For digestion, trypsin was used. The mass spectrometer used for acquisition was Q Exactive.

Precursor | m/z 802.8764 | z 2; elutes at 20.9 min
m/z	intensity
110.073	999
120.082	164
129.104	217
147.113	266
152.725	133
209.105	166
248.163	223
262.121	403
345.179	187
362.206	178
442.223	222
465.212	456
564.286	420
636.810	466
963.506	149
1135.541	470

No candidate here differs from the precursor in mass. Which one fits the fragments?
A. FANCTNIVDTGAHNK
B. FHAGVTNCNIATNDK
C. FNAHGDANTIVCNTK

Final answer: C, FNAHGDANTIVCNTK.

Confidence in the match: very high
Peak annotations:
imm H: 110.073
imm F: 120.082
y1-H2O: 129.104
y1: 147.113
int(AH): 209.105
y2: 248.163
b2: 262.121
y3-NH3: 345.179
y3: 362.206
y4: 465.212
y5: 564.286
y12++: 636.810
y9: 963.506
y11: 1135.541